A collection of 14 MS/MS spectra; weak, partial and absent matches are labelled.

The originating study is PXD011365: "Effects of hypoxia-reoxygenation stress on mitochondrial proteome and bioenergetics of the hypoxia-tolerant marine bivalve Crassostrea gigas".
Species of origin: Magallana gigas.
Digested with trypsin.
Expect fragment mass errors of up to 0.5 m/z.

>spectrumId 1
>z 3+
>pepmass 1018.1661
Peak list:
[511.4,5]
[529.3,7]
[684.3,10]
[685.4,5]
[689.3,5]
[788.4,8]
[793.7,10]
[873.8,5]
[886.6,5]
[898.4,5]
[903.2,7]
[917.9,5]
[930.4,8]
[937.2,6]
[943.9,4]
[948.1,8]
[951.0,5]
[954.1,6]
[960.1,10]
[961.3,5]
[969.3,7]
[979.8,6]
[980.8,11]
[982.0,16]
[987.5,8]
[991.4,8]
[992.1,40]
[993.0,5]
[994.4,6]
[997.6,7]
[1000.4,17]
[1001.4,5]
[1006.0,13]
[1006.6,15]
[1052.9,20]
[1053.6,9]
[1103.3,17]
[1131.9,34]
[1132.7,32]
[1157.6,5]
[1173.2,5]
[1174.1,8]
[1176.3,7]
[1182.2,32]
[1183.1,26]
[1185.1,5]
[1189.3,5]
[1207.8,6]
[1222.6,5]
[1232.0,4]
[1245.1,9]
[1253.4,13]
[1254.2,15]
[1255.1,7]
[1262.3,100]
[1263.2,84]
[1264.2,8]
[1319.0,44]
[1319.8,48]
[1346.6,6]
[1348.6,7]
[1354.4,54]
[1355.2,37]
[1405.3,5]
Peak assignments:
ion	m/z
y_6	684.3
y_16++	980.8
y_18++ +GS	1052.9
y_19++ +T	1103.3
y_20++ +G	1131.9
y_22++ +C[Carbamidomethyl]T	1262.3
y_23++ +I	1319.0
y_24++ +A	1354.4
y_26+++ +GI	960.1
b_6	529.3
b_7 +C[Carbamidomethyl]	689.3
b_22++	1185.1
b_6-H2O	511.4
b_11-H2O	987.5
y_6 13C	685.4
Leading candidate: SSGIAIC[Carbamidomethyl]TGTGSTSWFYHINN[Deamidated]LPQQAIK - 0.45 / SSGIAIC[Carbamidomethyl]TGTGSTSWFYHIN[Deamidated]NLPQQAIK - 0.35
Too few site-determining ions to place the modification firmly.

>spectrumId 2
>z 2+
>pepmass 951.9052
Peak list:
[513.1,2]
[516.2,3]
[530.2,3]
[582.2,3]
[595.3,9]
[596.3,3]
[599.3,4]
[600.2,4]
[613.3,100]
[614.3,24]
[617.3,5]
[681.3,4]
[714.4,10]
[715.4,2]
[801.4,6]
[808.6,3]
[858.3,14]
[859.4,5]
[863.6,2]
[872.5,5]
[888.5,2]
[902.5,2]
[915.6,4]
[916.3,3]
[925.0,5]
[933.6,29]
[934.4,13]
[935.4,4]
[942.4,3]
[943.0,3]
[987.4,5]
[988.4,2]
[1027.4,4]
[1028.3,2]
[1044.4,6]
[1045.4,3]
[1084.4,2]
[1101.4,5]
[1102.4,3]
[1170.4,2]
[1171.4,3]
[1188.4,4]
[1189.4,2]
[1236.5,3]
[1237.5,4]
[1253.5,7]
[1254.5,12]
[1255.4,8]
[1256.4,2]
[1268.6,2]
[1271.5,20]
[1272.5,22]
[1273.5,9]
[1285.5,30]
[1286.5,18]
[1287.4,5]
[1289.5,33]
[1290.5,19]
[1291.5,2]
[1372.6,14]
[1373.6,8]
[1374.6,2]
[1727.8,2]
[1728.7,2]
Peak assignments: none made
Leading candidate: unassigned

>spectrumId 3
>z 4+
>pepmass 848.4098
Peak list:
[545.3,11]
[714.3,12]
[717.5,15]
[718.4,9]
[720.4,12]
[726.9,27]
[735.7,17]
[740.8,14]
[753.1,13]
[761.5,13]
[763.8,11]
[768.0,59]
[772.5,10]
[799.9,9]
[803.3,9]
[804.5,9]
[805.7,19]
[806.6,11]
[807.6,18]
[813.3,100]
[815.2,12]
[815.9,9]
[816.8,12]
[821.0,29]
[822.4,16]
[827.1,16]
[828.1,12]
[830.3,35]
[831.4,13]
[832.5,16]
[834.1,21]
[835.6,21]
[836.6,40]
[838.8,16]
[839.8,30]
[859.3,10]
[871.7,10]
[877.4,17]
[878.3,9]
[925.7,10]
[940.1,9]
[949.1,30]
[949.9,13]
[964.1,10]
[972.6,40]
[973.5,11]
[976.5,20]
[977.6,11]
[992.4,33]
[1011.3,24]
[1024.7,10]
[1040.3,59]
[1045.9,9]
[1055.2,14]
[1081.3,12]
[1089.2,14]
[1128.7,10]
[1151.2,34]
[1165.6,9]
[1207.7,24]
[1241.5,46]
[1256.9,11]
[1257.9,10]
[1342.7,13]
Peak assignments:
ion	m/z
y_5	545.3
y_7 +TA	717.5
y_8 +C[Carbamidomethyl]	877.4
y_9 +V	976.5
b_9	972.6
b_22+++	768.0
y_7 13C	718.4
y_8 13C	878.3
b_9 13C	973.5
y_9 13C	977.6
Leading candidate: KMGN[Deamidated]VTIVQKGEDDIISDGDNALVC[Carbamidomethyl]TAEGSPR - 0.25 / KMGNVTIVQKGEDDIISDGDNALVC[Carbamidomethyl]TAEGSPR isolated at M+1 - 0.20 / KMGNVTIVQ[Deamidated]KGEDDIISDGDNALVC[Carbamidomethyl]TAEGSPR - 0.20 / KMGNVTIVQKGEDDIISDGDN[Deamidated]ALVC[Carbamidomethyl]TAEGSPR - 0.20

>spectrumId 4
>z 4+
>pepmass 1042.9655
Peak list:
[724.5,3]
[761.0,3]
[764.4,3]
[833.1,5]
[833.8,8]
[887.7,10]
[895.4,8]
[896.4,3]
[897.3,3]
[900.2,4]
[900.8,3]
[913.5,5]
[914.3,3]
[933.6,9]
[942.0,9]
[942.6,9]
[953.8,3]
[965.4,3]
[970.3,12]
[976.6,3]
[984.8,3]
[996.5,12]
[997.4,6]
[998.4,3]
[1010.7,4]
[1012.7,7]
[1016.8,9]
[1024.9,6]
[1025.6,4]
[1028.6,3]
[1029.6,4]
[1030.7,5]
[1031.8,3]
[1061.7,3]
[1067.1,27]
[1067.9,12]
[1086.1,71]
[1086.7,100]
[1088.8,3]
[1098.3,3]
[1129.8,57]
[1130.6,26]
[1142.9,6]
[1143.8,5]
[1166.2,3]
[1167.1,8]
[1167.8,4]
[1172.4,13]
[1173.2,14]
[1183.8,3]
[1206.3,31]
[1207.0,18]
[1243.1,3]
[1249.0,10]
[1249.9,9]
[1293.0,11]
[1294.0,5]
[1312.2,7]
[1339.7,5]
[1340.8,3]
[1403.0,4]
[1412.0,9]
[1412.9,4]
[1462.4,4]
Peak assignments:
ion	m/z
y_22+++	887.7
y_23+++ +Y	942.0
y_24+++ +Y	996.5
y_27+++ +GPD	1086.1
y_28+++ +M	1129.8
y_29+++ +Q	1172.4
y_30+++ +T	1206.3
y_32+++ +ME	1293.0
y_7 or b_8	970.3
y_26+++ or b_9	1067.1
y_21++ or y_31+++	1249.0
y_23++ or b_24-NH3++	1412.0
Leading candidate: EYMETQMGPDYYYGRPYPQPAMIGPYVYDMETRR isolated at M+1 - 0.65 / REYMETQMGPDYYYGRPYPQPAMIGPYVYDMETR isolated at M+1 - 0.05
The evidence is split between these peptides.

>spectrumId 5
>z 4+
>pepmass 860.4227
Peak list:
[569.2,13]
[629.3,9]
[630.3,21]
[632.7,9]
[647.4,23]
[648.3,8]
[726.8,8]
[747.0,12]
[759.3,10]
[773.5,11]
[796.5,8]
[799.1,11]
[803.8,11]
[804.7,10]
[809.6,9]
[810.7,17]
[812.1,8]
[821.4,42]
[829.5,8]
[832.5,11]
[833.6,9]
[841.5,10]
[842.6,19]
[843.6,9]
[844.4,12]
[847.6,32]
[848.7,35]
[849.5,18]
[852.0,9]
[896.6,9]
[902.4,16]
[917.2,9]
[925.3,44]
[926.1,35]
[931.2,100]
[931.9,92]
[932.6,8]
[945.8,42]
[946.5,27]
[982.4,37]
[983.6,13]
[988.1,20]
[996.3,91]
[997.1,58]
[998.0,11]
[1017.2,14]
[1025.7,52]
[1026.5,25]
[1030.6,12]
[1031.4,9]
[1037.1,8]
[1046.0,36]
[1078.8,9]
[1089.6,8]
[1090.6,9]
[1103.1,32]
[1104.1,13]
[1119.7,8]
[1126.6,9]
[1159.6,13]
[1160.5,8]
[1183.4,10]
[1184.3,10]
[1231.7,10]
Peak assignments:
ion	m/z
y_16++	925.3
y_17++ +N	982.4
y_18++ +S	1025.7
y_22+++	821.4
y_25+++ +SQD	931.2
b_6	647.4
b_16++	852.0
b_6-H2O	629.3
b_6-NH3	630.3
b_8-H2O	844.4
b_6 13C	648.3
Leading candidate: GQYQGLSQDPNSLSNLDQDLPNNMIHQVAIK isolated at M+1 - 0.30 / GQYQGLSQDPNSLSN[Deamidated]LDQDLPNNMIHQVAIK - 0.20 / GQYQGLSQDPN[Deamidated]SLSNLDQDLPNNMIHQVAIK - 0.20 / GQYQGLSQDPNSLSNLDQ[Deamidated]DLPNNMIHQVAIK - 0.05

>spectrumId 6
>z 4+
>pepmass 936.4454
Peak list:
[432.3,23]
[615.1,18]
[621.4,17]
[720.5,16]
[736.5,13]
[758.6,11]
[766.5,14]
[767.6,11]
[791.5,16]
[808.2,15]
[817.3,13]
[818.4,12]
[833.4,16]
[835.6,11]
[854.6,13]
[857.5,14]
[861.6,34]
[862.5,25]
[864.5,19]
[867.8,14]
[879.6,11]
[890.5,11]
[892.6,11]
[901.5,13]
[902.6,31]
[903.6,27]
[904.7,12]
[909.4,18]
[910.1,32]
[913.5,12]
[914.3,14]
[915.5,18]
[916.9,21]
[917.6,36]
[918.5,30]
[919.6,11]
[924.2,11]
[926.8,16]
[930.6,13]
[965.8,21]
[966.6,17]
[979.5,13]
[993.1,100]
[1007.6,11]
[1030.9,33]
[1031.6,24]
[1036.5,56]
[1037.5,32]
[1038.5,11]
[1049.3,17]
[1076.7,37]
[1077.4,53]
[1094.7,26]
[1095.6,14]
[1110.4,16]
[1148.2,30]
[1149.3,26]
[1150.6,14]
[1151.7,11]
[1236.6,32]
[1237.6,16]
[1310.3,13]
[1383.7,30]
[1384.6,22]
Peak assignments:
ion	m/z
y_5	621.4
y_6 +V	720.5
y_7 +A	791.5
y_27+++	993.1
y_31+++	1148.2
b_6	766.5
b_10	1150.6
b_16++	917.6
b_18++ +PE	1030.9
b_10 13C	1151.7
Leading candidate: WIDVHDPATN[Deamidated]EVVTRVPESTQDEMEAAVASC[Carbamidomethyl]KR isolated at M+1 - 0.55 / WIDVHDPATNEVVTRVPESTQDEMEAAVASC[Carbamidomethyl]KR isolated at M+2 - 0.30
The extra dalton could be deamidation or an isotope peak.

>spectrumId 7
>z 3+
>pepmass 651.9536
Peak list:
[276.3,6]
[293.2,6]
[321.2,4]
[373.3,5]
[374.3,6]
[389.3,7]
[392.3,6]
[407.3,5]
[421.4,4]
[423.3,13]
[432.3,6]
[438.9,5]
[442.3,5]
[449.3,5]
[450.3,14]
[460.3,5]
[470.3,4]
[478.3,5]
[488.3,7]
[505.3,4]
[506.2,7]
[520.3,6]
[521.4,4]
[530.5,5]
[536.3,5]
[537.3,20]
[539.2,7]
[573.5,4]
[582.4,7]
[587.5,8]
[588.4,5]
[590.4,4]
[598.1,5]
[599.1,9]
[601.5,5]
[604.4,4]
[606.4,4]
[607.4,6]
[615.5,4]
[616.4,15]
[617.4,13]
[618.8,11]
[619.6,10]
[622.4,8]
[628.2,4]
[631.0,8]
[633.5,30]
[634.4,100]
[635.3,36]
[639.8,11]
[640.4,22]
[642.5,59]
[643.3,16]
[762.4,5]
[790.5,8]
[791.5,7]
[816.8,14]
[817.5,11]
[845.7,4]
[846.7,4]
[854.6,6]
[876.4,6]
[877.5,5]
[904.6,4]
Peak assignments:
ion	m/z
y_3 +SSK	321.2
y_4 +Q	449.3
y_5 +A	520.3
y_6 +N	634.4
y_7 +Q	762.4
y_8 +N	876.4
b_15++	817.5
y_6-H2O	616.4
y_6 13C	635.3
Leading candidate: N[Deamidated]MDKDSVSAENQNAQSSK - 0.35 / NMDKDSVSAEN[Deamidated]QNAQSSK - 0.35 / NMDKDSVSAENQNAQSSK isolated at M+1 - 0.10

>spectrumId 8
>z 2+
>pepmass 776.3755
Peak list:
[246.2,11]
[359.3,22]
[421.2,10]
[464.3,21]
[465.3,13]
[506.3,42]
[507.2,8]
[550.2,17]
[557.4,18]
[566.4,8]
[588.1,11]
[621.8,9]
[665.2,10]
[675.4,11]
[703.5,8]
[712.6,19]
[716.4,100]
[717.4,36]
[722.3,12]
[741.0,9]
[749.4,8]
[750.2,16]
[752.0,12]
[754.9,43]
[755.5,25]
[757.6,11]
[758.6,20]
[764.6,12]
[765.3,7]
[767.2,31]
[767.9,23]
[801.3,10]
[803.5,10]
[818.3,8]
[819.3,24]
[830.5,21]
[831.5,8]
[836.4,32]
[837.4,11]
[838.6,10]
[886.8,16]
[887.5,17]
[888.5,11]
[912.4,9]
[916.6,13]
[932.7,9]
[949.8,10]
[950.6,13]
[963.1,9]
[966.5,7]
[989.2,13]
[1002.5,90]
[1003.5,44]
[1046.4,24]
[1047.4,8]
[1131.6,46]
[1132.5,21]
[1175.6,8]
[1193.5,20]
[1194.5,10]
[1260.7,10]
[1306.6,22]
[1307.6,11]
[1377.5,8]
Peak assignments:
ion	m/z
y_2 +AR	246.2
y_3 +I	359.3
y_4 +F	506.3
y_6 +PL	716.4
y_7 +N	830.5
y_8 +G	887.5
y_9 +N[Deamidated]	1002.5
y_10 +E	1131.6
y_10++	566.4
y_11 +E	1260.7
y_12++ +Y	712.6
y_13++ +G	741.0
b_4	421.2
b_5 +E	550.2
b_6 +N[Deamidated]	665.2
b_7 +G	722.3
b_8 +N	836.4
b_10 +PL	1046.4
b_11 +F	1193.5
b_12 +I	1306.6
b_13 +A	1377.5
b_8-H2O	818.3
b_8-NH3	819.3
b_11-H2O	1175.6
parent-H2O++	767.2
y_4 13C	507.2
y_6 13C	717.4
y_7 13C	831.5
b_8 13C	837.4
y_8 13C	888.5
y_9 13C	1003.5
b_10 13C	1047.4
y_10 13C	1132.5
b_11 13C	1194.5
b_12 13C	1307.6
Leading candidate: AGYEEN[Deamidated]GNPLFIAR - 0.99
Elemental formula: C69H102N18O23
Matched intensity: 66%
Residues the ladder does not order: P9-L10

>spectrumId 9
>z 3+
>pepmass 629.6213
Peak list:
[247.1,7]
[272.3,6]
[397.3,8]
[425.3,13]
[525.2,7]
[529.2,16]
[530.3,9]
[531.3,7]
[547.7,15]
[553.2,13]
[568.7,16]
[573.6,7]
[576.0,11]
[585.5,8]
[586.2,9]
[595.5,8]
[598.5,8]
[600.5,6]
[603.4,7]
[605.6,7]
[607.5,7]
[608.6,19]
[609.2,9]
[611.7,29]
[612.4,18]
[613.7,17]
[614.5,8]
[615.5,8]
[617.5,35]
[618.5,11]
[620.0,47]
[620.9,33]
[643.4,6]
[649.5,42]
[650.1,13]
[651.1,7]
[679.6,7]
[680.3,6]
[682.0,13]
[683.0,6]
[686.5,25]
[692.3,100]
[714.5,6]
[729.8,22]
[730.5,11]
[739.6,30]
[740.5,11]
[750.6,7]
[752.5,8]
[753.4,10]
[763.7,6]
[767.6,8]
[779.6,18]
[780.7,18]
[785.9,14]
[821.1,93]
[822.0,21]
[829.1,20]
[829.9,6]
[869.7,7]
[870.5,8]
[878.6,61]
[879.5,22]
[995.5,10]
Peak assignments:
ion	m/z
y_5	529.2
y_6 +N	643.4
y_11++	617.5
y_12++ +E	682.0
y_13++ +D	739.6
y_14++ +Y	821.1
y_14+++	547.7
y_15++ +D	878.6
y_15+++	586.2
b_2 +MD	247.1
b_4 +YD	525.2
Leading candidate: MDYDESFDKLNPIN[Deamidated]GK - 0.90
Elemental formula: C82H123N19O30S
Matched intensity: 27%
Residues the ladder does not order: S6-L10, P12-K16

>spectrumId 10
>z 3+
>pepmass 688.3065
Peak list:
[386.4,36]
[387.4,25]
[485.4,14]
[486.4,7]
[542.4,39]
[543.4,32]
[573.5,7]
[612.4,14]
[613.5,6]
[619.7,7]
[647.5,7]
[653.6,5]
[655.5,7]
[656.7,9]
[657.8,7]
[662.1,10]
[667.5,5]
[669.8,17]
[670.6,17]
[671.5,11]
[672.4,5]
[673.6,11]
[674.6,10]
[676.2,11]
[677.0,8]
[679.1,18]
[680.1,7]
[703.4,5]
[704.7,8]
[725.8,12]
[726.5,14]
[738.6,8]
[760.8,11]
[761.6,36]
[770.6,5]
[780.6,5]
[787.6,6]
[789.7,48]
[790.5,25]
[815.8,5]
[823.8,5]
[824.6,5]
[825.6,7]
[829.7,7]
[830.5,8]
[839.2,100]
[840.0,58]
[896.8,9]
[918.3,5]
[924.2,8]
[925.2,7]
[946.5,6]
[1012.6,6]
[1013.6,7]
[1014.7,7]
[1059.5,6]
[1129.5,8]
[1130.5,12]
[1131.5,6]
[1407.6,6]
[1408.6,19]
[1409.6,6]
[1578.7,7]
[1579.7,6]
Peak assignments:
ion	m/z
y_3 +PNR	386.4
y_4 +V	485.4
y_5 +G	542.4
y_6 +L	655.5
y_7 +D	770.6
b_7	946.5
b_8 +L	1059.5
b_9 +A	1130.5
b_10++ +Y	647.5
b_11 +D	1408.6
b_12++ +L	761.6
b_13 +G	1578.7
b_13++	789.7
b_14++ +V	839.2
b_14-H2O++	830.5
b_9 13C	1131.5
b_11 13C	1409.6
b_13 13C	1579.7
Leading candidate: YYDEMN[Deamidated]ELAYDLGVPNR - 0.40

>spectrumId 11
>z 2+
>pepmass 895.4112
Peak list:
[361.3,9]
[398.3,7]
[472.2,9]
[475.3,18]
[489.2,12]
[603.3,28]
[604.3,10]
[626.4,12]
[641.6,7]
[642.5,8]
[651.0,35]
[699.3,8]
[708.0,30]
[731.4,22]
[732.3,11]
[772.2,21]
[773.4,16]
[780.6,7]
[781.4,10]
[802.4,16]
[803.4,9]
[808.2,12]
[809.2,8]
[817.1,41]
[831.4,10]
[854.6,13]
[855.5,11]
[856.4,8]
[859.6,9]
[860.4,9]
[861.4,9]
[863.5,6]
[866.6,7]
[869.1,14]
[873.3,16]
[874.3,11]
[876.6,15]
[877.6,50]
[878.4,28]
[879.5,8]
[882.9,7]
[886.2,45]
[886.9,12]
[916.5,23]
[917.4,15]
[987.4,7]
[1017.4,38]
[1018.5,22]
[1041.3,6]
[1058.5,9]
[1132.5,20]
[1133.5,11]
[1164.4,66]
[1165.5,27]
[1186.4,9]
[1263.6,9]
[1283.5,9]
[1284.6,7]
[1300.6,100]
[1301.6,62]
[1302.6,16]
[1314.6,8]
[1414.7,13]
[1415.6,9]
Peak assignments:
ion	m/z
y_2 +WR	361.3
y_3 +N	475.3
y_4 +Q	603.3
y_5 +Q	731.4
y_6 +A	802.4
y_7 +N	916.5
y_8 +T	1017.4
y_9 +D	1132.5
y_11 +PA	1300.6
y_11++	651.0
y_12 +N	1414.7
y_12++	708.0
y_14++ +SM	817.1
y_15++ +V	866.6
b_5	489.2
b_8 +PAD	772.2
b_9 +T	873.3
b_10 +N	987.4
b_11 +A	1058.5
b_13 +QQ	1314.6
y_11-NH3	1283.5
b_5-NH3	472.2
b_11-NH3	1041.3
parent-H2O++	886.2
y_4 13C	604.3
y_5 13C	732.3
y_6 13C	803.4
b_9 13C	874.3
y_7 13C	917.4
y_8 13C	1018.5
y_9 13C	1133.5
y_11-NH3 13C	1284.6
y_11 13C	1301.6
y_12 13C	1415.6
Leading candidate: GVSMNPADTNAQQNWR isolated at M+1 - 0.99
Elemental formula: C73H113N25O26S
Matched intensity: 62%
Residues the ladder does not order: S3-M4, P6-A7, W15-R16

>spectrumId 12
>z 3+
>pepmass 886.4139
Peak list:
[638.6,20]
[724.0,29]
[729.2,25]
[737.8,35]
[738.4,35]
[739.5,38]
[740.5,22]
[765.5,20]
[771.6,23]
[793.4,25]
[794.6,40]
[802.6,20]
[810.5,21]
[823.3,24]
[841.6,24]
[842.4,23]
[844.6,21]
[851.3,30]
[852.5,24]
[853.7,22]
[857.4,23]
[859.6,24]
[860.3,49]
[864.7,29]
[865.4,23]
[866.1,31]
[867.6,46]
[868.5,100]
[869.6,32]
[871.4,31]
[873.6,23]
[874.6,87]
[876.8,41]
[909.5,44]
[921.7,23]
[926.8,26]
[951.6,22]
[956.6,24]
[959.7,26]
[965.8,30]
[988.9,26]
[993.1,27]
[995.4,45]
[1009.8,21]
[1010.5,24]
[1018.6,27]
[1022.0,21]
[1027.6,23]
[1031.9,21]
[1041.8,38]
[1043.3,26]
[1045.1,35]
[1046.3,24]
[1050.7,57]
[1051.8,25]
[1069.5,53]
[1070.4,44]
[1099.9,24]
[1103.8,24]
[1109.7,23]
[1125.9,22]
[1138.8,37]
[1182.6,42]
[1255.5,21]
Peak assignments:
ion	m/z
y_7	739.5
y_8 +I	852.5
y_9 +G	909.5
y_10 +C[Carbamidomethyl]	1069.5
y_11 +I	1182.6
y_17++	956.6
y_18++ +M	1022.0
y_19++ +G	1050.7
b_9	995.4
b_13++	737.8
b_14++ +I	794.6
b_15++ +C[Carbamidomethyl]	874.6
b_17++ +GI	959.7
b_21++	1138.8
y_7 13C	740.5
y_10 13C	1070.4
Leading candidate: ADQEIGMYSHDNIIC[Carbamidomethyl]GITSVAFSK isolated at M+1 - 0.50 / ADQ[Deamidated]EIGMYSHDNIIC[Carbamidomethyl]GITSVAFSK - 0.35
The extra dalton could be deamidation or an isotope peak.

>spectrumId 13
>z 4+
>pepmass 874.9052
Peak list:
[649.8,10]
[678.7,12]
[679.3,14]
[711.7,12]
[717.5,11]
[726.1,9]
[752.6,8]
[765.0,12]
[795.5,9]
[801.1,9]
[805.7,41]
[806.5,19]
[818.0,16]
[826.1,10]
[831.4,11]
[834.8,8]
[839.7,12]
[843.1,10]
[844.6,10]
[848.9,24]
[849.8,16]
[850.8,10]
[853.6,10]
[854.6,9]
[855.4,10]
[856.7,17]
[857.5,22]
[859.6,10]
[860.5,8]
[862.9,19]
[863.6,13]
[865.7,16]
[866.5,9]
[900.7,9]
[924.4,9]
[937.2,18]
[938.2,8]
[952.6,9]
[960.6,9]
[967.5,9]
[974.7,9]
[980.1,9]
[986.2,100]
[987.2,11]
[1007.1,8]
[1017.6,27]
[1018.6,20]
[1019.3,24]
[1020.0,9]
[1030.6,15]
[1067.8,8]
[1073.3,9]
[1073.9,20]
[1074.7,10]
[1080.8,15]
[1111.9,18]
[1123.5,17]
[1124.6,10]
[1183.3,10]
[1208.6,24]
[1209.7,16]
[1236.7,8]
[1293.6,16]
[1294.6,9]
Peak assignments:
ion	m/z
y_6	717.5
y_7 +N	831.4
y_15++	900.7
y_17++ +PH	1017.6
y_21++	1208.6
y_26+++	986.2
b_15++ or y_22+++	848.9
Leading candidate: YDYVGQLLKPGEVPHDYTDTEDENPEKSEK isolated at M+1 - 0.75

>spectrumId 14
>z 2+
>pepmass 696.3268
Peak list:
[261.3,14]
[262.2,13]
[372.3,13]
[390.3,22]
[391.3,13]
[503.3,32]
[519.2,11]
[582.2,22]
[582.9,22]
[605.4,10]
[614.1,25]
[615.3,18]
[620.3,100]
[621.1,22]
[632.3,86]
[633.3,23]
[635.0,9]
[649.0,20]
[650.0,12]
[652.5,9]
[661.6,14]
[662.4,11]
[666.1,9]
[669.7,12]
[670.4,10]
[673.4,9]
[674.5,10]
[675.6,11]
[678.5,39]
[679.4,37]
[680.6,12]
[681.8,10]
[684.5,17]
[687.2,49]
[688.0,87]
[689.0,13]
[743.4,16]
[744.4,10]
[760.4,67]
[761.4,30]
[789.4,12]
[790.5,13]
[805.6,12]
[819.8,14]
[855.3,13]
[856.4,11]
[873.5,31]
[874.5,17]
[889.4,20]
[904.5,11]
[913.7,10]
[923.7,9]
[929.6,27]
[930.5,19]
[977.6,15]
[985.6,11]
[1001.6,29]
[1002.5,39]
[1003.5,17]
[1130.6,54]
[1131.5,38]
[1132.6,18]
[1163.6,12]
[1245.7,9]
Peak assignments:
ion	m/z
y_3 +ENK	390.3
y_4 +L	503.3
y_5 +E	632.3
y_6 +Q	760.4
y_7 +L	873.5
y_8 +Q	1001.6
y_9 +E	1130.6
b_4	519.2
b_7 +LQE	889.4
b_8 +L	1002.5
b_10 +EN	1245.7
parent-H2O++	687.2
y_5 13C	633.3
y_6 13C	761.4
y_7 13C	874.5
b_8 13C	1003.5
Leading candidate: SC[Propionamide]EQLQELENK - 0.90
Elemental formula: C56H94N16O23S
Matched intensity: 38%
Residues the ladder does not order: S1-C2, E9-N10